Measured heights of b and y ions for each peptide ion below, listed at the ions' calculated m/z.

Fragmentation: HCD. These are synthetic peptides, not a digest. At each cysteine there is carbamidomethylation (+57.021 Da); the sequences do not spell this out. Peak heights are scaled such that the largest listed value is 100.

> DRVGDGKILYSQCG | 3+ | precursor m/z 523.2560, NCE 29
236.070|100 = y2
272.130|5 = b5^2+
272.135|5 = b2
364.129|6 = y3
364.688|7 = b7^2+
421.230|18 = b8^2+
451.161|5 = y4
477.772|39 = b9^2+
543.252|18 = b5
559.304|39 = b10^2+
602.820|23 = b11^2+
666.849|30 = b12^2+
728.369|14 = b7
840.392|12 = y7
841.453|7 = b8

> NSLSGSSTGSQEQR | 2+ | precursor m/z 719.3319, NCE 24
175.119|7 = y1
202.082|28 = b2
303.178|10 = y2
315.166|52 = b3
402.198|24 = b4
403.194|4 = y7^2+
432.220|10 = y3
446.710|1 = y8^2+
459.220|3 = b5
490.226|1 = y9^2+
518.736|2 = y10^2+
546.252|7 = b6
560.279|8 = y4
562.252|9 = y11^2+
618.794|36 = y12^2+
633.284|3 = b7
647.311|11 = y5
662.310|7 = y13^2+
704.332|38 = y6
734.332|3 = b8
791.353|1 = b9
805.380|30 = y7
878.385|1 = b10
892.412|36 = y8
979.444|21 = y9
1006.444|2 = b11
1036.465|58 = y10
1123.497|100 = y11
1135.486|2 = b12
1236.582|9 = y12
1263.545|2 = b13

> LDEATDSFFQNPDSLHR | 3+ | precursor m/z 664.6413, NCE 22
175.119|6 = y1
229.118|82 = b2
256.651|2 = y4^2+
312.178|5 = y2
358.161|29 = b3
362.690|14 = y6^2+
419.712|9 = y7^2+
425.262|2 = y3
429.198|19 = b4
483.741|6 = y8^2+
512.294|5 = y4
530.246|6 = b5
557.275|14 = y9^2+
630.810|11 = y10^2+
645.273|5 = b6
674.326|24 = y11^2+
724.374|34 = y6
731.839|42 = y12^2+
782.363|84 = y13^2+
817.882|62 = y14^2+
838.417|16 = y7
879.373|5 = b8
882.403|100 = y15^2+
909.402|1 = b16^2+
939.916|58 = y16^2+
966.475|6 = y8
1026.442|2 = b9
1113.544|4 = y9
1154.500|2 = b10
1260.612|1 = y10
1268.543|2 = b11
1347.644|1 = y11

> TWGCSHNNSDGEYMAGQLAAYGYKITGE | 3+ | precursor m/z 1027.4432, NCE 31
148.060|20 = y1
205.082|34 = y2
288.134|31 = b2
306.130|40 = y3
419.214|6 = y4
547.309|38 = y5
580.215|7 = b10^2+
673.247|39 = b12^2+
710.372|24 = y6
754.778|47 = b13^2+
767.393|100 = y7
820.299|21 = b14^2+
855.817|26 = b15^2+
884.328|9 = b16^2+
930.457|85 = y8
948.357|36 = b17^2+
1001.494|74 = y9
1004.899|22 = b18^2+
1018.967|8 = y19^2+
1040.418|10 = b19^2+
1072.531|84 = y10
1159.422|21 = b10
1185.615|23 = y11
1345.486|37 = b12
1370.695|21 = y13
1441.732|11 = y14
1508.550|19 = b13

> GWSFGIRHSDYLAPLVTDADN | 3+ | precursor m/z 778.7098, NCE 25
133.061|45 = y1
244.108|3 = b2
248.088|37 = y2
319.125|8 = y3
434.152|6 = y4
514.757|1 = b9^2+
535.199|17 = y5
572.270|6 = b10^2+
648.314|1 = b6
653.802|17 = b11^2+
710.344|27 = b12^2+
745.862|100 = b13^2+
747.352|8 = y7
794.389|27 = b14^2+
804.415|2 = b7
843.908|1 = y15^2+
844.405|11 = y8
850.931|80 = b15^2+
900.450|40 = y16^2+
900.465|40 = b16^2+
915.442|3 = y9
928.961|2 = y17^2+
941.474|2 = b8
950.989|8 = b17^2+
1008.502|18 = b18^2+
1028.506|2 = b9
1028.526|2 = y10
1044.021|10 = b19^2+
1101.534|12 = b20^2+
1143.533|4 = b10
1306.596|2 = b11
1306.616|2 = y12
1419.680|6 = b12
1490.718|23 = b13
1700.854|1 = b15

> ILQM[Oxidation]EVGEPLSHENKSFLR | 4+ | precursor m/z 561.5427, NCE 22
175.119|1 = y1
227.175|14 = b2
261.655|1 = y4^2+
288.203|1 = y2
355.234|4 = b3
373.196|1 = y9^3+
382.724|4 = y6^2+
435.271|1 = y3
443.242|70 = y11^3+
447.246|1 = y7^2+
486.256|1 = y12^3+
502.269|3 = b4
505.263|26 = y13^3+
515.775|2 = y8^2+
522.303|2 = y4
538.286|5 = y14^3+
559.291|11 = y9^2+
581.300|2 = y15^3+
615.833|6 = y10^2+
630.312|13 = y16^3+
631.312|20 = b5
664.359|100 = y11^2+
672.998|37 = y17^3+
710.693|9 = y18^3+
728.881|5 = y12^2+
730.380|12 = b6
740.361|2 = b13^2+
757.392|39 = y13^2+
787.402|9 = b7
806.926|2 = y14^2+
871.447|1 = y15^2+
916.444|8 = b8

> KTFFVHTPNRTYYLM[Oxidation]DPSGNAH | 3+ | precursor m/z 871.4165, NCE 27
156.077|100 = y1
227.114|15 = y2
230.150|4 = b2
341.157|3 = y3
377.218|4 = b3
398.178|5 = y4
485.210|2 = y5
524.287|7 = b4
582.263|78 = y6
614.833|3 = b10^2+
623.355|18 = b5
697.290|5 = y7
746.888|3 = b12^2+
760.414|16 = b6
861.462|12 = b7
876.394|33 = y15^2+
884.962|10 = b14^2+
926.918|22 = y16^2+
958.480|6 = b15^2+
995.447|32 = y17^2+
1015.993|51 = b16^2+
1044.981|10 = y18^2+
1118.516|10 = y19^2+
1120.473|3 = y10
1136.546|4 = b19^2+
1192.050|5 = y20^2+
1193.568|6 = b20^2+
1229.086|24 = b21^2+
1242.574|4 = y21^2+

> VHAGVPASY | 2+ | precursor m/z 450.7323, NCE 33
182.081|100 = y1
237.135|11 = b2
269.113|17 = y2
308.172|8 = b3
365.193|16 = b4
464.262|25 = b5
719.383|11 = b8

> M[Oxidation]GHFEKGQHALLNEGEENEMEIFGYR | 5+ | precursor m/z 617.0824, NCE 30
175.119|18 = y1
271.640|9 = y4^2+
338.182|4 = y2
342.123|2 = b3
395.204|59 = y3
418.201|4 = b11^3+
493.910|3 = b13^3+
536.924|8 = b14^3+
542.272|100 = y4
555.932|3 = b15^3+
570.256|12 = b10^2+
598.946|8 = b16^3+
626.798|26 = b11^2+
641.960|4 = b17^3+
655.356|59 = y5
679.974|3 = b18^3+
683.340|31 = b12^2+
722.988|22 = b19^3+
740.362|23 = b13^2+
784.399|66 = y6
804.883|18 = b14^2+
833.394|21 = b15^2+
897.915|27 = b16^2+
915.439|22 = y7
962.436|22 = b17^2+
1019.458|9 = b18^2+
1083.979|9 = b19^2+

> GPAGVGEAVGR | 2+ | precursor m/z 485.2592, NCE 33
155.081|53 = b2
175.119|6 = y1
226.119|24 = b3
232.140|7 = y2
266.148|1 = y5^2+
283.140|19 = b4
331.209|4 = y3
382.208|8 = b5
402.246|18 = y4
408.222|1 = y9^2+
439.230|1 = b6
456.749|9 = y10^2+
531.289|9 = y5
568.273|1 = b7
588.310|100 = y6
639.310|1 = b8
687.378|21 = y7
738.378|1 = b9
744.400|60 = y8
815.437|46 = y9
912.490|1 = y10

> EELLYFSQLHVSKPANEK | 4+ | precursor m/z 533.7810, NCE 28
147.113|5 = y1
259.092|17 = b2
279.648|5 = y5^2+
343.695|1 = y6^2+
372.177|8 = b3
417.567|1 = y11^3+
436.745|1 = y8^2+
446.577|8 = y12^3+
495.600|32 = y13^3+
505.275|13 = y9^2+
549.954|32 = y14^3+
558.288|14 = y5
561.817|9 = y10^2+
587.649|4 = y15^3+
625.846|10 = y11^2+
648.324|1 = b5
669.362|100 = y12^2+
680.351|1 = b11^2+
742.896|69 = y13^2+
773.415|9 = y7
824.428|33 = y14^2+
872.484|6 = y8
880.970|5 = y15^2+
1009.543|4 = y9

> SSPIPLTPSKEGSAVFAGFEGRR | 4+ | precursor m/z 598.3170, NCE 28
175.071|7 = b2
175.119|1 = y1
194.624|1 = y3^2+
272.124|2 = b3
385.208|2 = b4
470.243|1 = y8^2+
519.778|1 = y9^2+
555.296|11 = y10^2+
565.625|4 = y16^3+
598.812|10 = y11^2+
599.308|18 = y17^3+
627.323|2 = y12^2+
637.002|2 = y18^3+
641.338|3 = b13^2+
664.353|2 = y5
669.353|100 = y19^3+
691.844|2 = y13^2+
707.048|4 = y20^3+
726.391|1 = b15^2+
739.399|9 = y21^3+
768.410|1 = y22^3+
792.411|1 = y7
799.408|1 = y15^2+
847.934|9 = y16^2+
898.458|3 = y17^2+
955.000|1 = y18^2+
1003.526|4 = y19^2+

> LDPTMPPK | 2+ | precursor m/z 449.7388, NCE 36
147.113|9 = y1
229.118|7 = b2
244.166|25 = y2
335.683|12 = y6^2+
341.218|100 = y3
472.259|11 = y4
573.307|10 = y5
670.359|13 = y6
785.386|2 = y7